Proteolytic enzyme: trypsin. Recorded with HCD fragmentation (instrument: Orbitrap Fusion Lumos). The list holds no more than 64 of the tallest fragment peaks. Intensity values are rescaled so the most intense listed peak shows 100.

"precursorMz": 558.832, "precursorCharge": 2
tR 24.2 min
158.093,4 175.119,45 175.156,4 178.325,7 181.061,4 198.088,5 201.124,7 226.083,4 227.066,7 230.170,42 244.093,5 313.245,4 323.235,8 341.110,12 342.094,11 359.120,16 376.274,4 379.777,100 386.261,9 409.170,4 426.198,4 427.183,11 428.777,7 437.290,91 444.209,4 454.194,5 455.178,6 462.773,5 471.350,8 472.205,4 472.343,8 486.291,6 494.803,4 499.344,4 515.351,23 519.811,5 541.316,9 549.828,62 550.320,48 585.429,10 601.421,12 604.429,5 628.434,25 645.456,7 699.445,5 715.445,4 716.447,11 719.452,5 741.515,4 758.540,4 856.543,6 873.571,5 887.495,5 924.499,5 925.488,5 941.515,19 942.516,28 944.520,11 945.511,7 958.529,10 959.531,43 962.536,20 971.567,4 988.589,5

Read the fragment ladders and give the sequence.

Precursor record: m/z 558.832 | charge 2+ | neutral mass 1115.649 Da.

y ladder, read from the C-terminal end, beginning with water plus a proton (19.018):
y1 175.119: +156.101 = R
y3 645.456: +470.337 = a gap that may be K(+229.16) + L/I (this step gives no order)
y4 758.540: +113.084 = L/I
y5 873.571: +115.031 = D
y6 988.589: +115.018 = D
Subtracting the last y ion from MH+: 128.07 = Q

b fragments, read from the N-terminus, starting with one proton (1.007):
b2 244.093: +243.086 = a gap that may be D + Q, or E + N, or G + W (this step gives no order)
b3 359.120: +115.027 = D
b4 472.205: +113.085 = L/I
Whole peptide (MH+, less water) minus the last b ion: 626.44 = a gap that this step does not resolve

The steps fix QDDL[gap 470.337]R, where a mass stands for residues that they leave open. Leu and Ile weigh the same, so both are written L.

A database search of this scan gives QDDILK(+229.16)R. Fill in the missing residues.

LK(+229.16) weighs 470.342, for the gap of 470.337.
The whole peptide comes to 1115.650 Da, against 1115.649 measured.

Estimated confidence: probable, 95%
Peak annotations: {"175.119": "y1", "645.456": "y3", "758.540": "y4", "379.777": "y4(2+)", "873.571": "y5", "437.290": "y5(2+)", "988.589": "y6", "494.803": "y6(2+)", "244.093": "b2", "359.120": "b3", "472.205": "b4", "158.093": "y1-17", "515.351": "y2-17", "628.434": "y3-17", "741.515": "y4-17", "856.543": "y5-17", "428.777": "y5-17(2+)", "971.567": "y6-17", "486.291": "y6-17(2+)", "226.083": "b2-18", "227.066": "b2-17", "341.110": "b3-18", "342.094": "b3-17", "454.194": "b4-18", "455.178": "b4-17", "462.773": "b6-18(2+)", "444.209": "a4", "549.828": "parent-18(2+)", "550.320": "parent-17(2+)", "471.350": "internal-LK(+229.16)", "230.170": "tag ion"}